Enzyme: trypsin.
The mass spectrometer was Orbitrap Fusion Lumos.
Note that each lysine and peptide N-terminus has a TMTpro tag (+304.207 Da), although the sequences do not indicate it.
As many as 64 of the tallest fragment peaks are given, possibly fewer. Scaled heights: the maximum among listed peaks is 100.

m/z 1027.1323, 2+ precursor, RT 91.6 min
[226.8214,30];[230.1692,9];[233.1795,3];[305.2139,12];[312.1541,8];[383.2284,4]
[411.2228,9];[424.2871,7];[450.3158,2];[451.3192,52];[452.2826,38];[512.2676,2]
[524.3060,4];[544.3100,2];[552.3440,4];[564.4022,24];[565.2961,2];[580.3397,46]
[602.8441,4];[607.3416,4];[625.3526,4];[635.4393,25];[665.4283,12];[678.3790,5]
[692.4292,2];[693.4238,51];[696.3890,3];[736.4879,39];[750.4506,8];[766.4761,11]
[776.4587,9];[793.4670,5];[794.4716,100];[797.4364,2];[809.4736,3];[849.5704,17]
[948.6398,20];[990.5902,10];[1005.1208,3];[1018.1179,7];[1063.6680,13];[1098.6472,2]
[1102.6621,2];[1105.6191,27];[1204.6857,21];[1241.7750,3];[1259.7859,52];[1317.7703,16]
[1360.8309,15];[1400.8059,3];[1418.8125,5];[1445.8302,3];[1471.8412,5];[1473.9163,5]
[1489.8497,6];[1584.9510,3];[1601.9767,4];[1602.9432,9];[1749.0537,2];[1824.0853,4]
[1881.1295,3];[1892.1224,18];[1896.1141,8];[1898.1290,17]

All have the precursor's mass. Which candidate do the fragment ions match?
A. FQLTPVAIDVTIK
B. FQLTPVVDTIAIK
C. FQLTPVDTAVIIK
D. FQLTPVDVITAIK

Candidate D. Matched ions (b and y): 14 for A, 18 for B, 16 for C and 22 for D.

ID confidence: 0.99
Peak identities:
ion	m/z
whole tag	305.2139
internal PVD	312.1541
internal PVDV	411.2228
a1	424.2871
y1	451.3192
b1	452.2826
internal PVDVI	524.3060
a2	552.3440
y2	564.4022
b2	580.3397
internal PVDVIT	625.3526
y3	635.4393
a3	665.4283
b3	693.4238
y4	736.4879
a4	766.4761
b4-18	776.4587
b4	794.4716
y5	849.5704
y6	948.6398
b6	990.5902
precursor-18(2+)	1018.1179
y7	1063.6680
b7	1105.6191
b8	1204.6857
y9-18	1241.7750
y9	1259.7859
b9	1317.7703
y10	1360.8309
b10-18	1400.8059
b10	1418.8125
b11-18	1471.8412
y11	1473.9163
b11	1489.8497
y12	1601.9767
b12	1602.9432